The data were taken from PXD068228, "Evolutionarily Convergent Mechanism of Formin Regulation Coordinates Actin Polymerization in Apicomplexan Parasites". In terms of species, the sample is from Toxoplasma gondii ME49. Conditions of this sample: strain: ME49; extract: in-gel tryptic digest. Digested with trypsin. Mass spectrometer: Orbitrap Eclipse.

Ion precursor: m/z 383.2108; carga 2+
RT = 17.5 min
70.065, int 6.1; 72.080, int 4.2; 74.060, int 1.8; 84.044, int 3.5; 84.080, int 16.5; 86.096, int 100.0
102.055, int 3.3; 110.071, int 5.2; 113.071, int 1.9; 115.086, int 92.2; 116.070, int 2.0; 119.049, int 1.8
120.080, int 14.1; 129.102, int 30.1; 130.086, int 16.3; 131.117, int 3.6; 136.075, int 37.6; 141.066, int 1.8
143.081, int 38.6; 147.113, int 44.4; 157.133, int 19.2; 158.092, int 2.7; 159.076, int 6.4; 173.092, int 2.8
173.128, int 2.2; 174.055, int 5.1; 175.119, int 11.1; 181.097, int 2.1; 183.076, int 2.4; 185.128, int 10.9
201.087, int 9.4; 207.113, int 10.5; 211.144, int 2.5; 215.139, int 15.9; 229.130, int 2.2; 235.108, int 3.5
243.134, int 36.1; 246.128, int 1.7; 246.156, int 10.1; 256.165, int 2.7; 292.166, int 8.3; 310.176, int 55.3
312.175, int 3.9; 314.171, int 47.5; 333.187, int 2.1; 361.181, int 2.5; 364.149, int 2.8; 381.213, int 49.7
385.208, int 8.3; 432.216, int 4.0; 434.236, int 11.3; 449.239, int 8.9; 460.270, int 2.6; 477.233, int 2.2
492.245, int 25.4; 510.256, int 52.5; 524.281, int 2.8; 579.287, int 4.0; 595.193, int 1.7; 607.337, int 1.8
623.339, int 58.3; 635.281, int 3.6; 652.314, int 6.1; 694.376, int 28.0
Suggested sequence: AALEAYK - very high, 99%
Modifications: none
Formula: C35H56N8O11
Precursor mass error: +0.3 ppm
Intensity explained: 86%
Protein: Formin FRM1 (FRM1, S8F5G6)
Location: 928-934
Measured neutral mass: 764.407 Da
Peaks accounted for:
  84.04 imm. E-H2O
  84.08 imm. K-NH3
  86.10 imm. L/I
  102.06 imm. E
  115.09 a2
  129.10 y1-H2O
  130.09 y1-NH3
  136.08 imm. Y
  143.08 b2
  147.11 y1
  157.13 int(AL-CO)
  173.09 int(EA-CO)
  183.08 int(EA-H2O)
  185.13 int(AL)
  201.09 int(EA)
  207.11 int(AY-CO)
  215.14 int(LE-CO)
  235.11 int(AY)
  243.13 int(LE)
  256.17 b3
  292.17 y2-H2O
  310.18 y2
  312.18 y5++
  314.17 int(ALE)
  364.15 int(EAY)
  381.21 y3
  385.21 b4
  477.23 int(LEAY)
  492.25 y4-H2O
  510.26 y4
  623.34 y5
  694.38 y6